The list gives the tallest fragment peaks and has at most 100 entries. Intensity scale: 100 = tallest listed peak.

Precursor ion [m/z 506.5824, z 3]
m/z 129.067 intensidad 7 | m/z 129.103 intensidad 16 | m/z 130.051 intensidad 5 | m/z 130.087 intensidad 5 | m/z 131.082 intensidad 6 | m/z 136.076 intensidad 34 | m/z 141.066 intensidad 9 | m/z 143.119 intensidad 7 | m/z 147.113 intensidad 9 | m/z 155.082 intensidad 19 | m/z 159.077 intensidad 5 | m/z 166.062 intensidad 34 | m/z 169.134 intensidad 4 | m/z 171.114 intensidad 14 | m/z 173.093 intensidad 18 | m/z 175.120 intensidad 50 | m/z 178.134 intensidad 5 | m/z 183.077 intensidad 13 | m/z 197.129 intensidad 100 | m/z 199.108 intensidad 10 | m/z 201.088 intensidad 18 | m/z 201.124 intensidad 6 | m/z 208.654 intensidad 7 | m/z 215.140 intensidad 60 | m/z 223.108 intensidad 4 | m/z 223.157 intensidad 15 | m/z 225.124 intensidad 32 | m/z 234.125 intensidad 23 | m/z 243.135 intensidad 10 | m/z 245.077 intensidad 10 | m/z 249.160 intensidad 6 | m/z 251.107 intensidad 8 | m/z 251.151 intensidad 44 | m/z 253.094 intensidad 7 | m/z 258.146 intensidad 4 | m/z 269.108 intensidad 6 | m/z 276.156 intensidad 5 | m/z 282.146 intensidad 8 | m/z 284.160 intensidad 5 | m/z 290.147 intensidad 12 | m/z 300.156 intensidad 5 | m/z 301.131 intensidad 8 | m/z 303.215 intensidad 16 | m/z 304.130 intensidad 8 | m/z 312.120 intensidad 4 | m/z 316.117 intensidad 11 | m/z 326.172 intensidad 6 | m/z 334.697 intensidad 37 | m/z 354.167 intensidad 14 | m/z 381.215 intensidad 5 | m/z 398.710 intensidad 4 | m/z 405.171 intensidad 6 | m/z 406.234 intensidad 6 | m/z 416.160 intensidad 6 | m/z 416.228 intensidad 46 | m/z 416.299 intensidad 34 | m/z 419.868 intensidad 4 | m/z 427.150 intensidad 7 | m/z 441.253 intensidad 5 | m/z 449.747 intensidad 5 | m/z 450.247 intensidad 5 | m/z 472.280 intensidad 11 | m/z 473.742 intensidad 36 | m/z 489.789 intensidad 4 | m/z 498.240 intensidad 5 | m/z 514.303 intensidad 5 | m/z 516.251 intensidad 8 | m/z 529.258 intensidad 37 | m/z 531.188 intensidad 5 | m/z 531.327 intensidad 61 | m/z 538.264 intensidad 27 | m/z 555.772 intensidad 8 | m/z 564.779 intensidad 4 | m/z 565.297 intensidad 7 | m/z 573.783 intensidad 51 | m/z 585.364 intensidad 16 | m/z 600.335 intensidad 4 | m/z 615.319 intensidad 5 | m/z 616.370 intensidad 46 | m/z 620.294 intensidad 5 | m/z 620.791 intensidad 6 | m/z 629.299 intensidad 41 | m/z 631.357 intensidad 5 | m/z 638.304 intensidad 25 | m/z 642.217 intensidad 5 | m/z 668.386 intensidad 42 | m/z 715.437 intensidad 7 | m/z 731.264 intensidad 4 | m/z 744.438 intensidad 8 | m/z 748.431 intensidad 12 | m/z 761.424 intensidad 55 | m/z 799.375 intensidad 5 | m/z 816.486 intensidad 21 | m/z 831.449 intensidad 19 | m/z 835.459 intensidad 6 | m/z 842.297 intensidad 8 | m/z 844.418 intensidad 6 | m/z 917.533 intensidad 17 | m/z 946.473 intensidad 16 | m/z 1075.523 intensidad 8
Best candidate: ELEAEN[Deamidated]YHDIKR
Chance of being right: 0.99
Formula: C65H100N18O24; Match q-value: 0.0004; Taxon: Homo sapiens; Residues whose order the peaks leave open: E1-L2
Fragment assignments:
* 136.076 = imm(Y)
* 173.093 = internal EA-CO
* 175.120 = y1
* 183.077 = internal EA-H2O
* 201.088 = internal EA
* 208.654 = y3(2+)
* 215.140 = a2
* 225.124 = b2-H2O
* 243.135 = b2
* 245.077 = internal EN[Deamidated]
* 253.094 = internal HD
* 301.131 = internal YH
* 303.215 = y2
* 316.117 = internal AEN[Deamidated]
* 334.697 = y5(2+)
* 354.167 = b3-H2O
* 416.160 = internal N[Deamidated]YH
* 416.228 = y6(2+)
* 416.299 = y3
* 473.742 = y7(2+)
* 514.303 = y4-NH3
* 529.258 = y8-H2O(2+)
* 531.188 = internal N[Deamidated]YHD
* 531.327 = y4
* 538.264 = y8(2+)
* 564.779 = y9-H2O(2+)
* 573.783 = y9(2+)
* 629.299 = y10-H2O(2+)
* 638.304 = y10(2+)
* 668.386 = y5
* 831.449 = y6
* 946.473 = y7
* 1075.523 = y8

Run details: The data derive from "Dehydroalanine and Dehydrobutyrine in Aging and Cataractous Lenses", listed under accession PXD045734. The biological source of the sample is Homo sapiens. The sample: material: lens fiber cells; extract: urea-insoluble fraction; lens region: outer nucleus. For digestion, trypsin was used. Which instrument and fragmentation? Q Exactive and HCD.